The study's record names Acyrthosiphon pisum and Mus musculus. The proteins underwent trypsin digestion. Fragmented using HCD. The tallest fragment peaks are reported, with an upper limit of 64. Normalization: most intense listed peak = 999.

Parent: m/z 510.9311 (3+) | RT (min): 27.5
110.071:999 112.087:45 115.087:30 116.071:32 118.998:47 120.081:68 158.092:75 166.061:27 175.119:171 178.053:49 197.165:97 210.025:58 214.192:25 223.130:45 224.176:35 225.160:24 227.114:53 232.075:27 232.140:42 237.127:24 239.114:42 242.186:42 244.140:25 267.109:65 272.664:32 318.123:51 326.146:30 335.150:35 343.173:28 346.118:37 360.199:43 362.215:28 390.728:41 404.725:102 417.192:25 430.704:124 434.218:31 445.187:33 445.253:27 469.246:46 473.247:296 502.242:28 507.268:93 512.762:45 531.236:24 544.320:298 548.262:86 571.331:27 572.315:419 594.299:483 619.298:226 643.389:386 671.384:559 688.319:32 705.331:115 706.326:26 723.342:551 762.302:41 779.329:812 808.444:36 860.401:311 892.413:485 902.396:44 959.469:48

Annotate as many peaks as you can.
  175.119 y1 +R
  232.140 y2 +G
  360.199 y3 +Q
  507.268 y4 +F
  594.299 y5 +S
  723.342 y6 +E
  860.401 y7 +H
  430.704 y7^2
  959.469 y8 +V
  244.140 b2 +SR
  473.247 b4 +TQ
  237.127 b4^2
  572.315 b5 +V
  671.384 b6 +V
  808.444 b7 +H
  404.725 b7^2
  469.246 b8^2 +E
  512.762 b9^2 +S
  158.092 y1-17
  343.173 y3-17
  705.331 y6-18
  227.114 b2-17
  445.253 a4
  544.320 a5
  643.389 a6
  239.114 internal-HE-28
  267.109 internal-HE
  110.071 H immonium
  112.087 R-17 immonium
  120.081 F immonium

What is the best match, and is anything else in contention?
SRTQVVHESFQGR (confidence 99%)

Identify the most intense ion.
m/z 110.071: H immonium, the immonium ion of histidine.

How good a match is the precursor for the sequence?
The calculated m/z comes out at 510.9306, for an error of +1.0 ppm.

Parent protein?
Myelin-associated glycoprotein (Mag, P20917, Mus musculus), residues 76 to 88.

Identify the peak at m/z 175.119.
m/z 175.119 = y1; the last residue (R), charge 1+.